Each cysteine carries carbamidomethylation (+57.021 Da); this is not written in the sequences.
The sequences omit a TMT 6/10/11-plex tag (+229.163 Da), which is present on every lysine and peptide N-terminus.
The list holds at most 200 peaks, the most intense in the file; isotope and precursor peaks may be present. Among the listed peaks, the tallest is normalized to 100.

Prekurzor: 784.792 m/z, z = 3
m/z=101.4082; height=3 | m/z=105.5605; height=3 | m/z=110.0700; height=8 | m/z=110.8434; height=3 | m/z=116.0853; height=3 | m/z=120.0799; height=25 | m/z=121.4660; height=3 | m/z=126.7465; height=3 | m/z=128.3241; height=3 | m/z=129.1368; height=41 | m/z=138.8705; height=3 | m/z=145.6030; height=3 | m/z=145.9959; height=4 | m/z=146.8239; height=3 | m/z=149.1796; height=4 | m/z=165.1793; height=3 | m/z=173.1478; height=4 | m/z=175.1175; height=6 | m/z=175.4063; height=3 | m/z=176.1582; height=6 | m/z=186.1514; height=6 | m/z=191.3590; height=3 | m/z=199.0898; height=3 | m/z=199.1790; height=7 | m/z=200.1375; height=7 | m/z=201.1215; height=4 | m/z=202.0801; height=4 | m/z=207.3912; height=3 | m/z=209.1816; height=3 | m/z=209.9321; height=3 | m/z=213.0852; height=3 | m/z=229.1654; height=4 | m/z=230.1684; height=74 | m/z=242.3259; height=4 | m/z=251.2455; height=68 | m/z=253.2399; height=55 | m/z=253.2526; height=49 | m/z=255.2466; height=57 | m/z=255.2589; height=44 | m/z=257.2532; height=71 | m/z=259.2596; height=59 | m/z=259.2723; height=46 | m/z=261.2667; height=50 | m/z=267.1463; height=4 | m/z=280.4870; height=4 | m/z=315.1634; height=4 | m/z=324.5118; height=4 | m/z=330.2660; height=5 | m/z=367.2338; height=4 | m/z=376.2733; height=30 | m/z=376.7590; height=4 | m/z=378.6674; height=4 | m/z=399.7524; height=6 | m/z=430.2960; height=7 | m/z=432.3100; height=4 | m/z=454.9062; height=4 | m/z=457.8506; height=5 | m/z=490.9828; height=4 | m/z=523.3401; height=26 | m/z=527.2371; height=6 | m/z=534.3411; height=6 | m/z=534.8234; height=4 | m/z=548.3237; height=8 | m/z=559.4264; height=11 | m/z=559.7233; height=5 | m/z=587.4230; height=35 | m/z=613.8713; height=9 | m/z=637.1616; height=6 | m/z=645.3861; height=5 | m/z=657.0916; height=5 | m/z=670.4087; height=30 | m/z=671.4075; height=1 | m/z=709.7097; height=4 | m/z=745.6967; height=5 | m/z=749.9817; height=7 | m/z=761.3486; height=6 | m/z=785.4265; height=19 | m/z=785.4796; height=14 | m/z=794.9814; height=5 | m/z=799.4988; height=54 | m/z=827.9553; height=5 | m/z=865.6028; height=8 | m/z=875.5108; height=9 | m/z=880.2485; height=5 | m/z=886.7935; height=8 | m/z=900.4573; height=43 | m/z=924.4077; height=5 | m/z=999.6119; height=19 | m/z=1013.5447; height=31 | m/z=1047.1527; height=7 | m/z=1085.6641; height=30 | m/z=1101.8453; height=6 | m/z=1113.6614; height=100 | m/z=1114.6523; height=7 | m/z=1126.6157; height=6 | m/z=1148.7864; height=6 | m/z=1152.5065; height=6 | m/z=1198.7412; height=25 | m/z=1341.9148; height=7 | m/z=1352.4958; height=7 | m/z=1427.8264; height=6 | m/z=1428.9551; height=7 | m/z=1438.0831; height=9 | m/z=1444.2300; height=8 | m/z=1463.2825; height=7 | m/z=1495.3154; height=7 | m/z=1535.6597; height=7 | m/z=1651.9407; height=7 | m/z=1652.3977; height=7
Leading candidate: KPDLSNLLLDDFFK 0.99
Calculated monoisotopic mass: 2351.3709 Da | Explained intensity: 38% | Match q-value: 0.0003 | Protein match: 6-phosphogluconate dehydrogenase, decarboxylating (MGAL_10B021916, A0A8B6H4C2) | Protein positions: 429-442 | Taxon: Mytilus galloprovincialis | Measured neutral mass: 2351.354 Da
Interpreted peaks: {"120.0799": "immonium F", "129.1368": "reporter ion", "230.1684": "cleaved tag", "315.1634": "internal-LSN", "376.2733": "y1", "523.3401": "y2", "548.3237": "b6-H2O 2+", "559.4264": "a1", "587.4230": "b1", "613.8713": "b7 2+", "670.4087": "y3", "671.4075": "y3 13C", "799.4988": "b3", "900.4573": "y5", "999.6119": "b5", "1013.5447": "y6", "1085.6641": "a6", "1113.6614": "b6", "1126.6157": "y7"}

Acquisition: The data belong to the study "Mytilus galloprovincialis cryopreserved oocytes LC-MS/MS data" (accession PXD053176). The sample originates from Mytilus galloprovincialis. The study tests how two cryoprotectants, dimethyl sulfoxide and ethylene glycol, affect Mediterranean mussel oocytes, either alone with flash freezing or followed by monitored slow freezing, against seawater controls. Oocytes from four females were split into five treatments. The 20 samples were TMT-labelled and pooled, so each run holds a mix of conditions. Conditions of this sample: material: oocytes; multiplexed conditions: seawater control, DMSO 1.5 M, ethylene glycol 1.5 M, each cryoprotectant with flash freezing or monitored slow freezing; fraction: 7. Proteolysis was carried out with trypsin. Note that the instrument was LTQ Orbitrap Elite.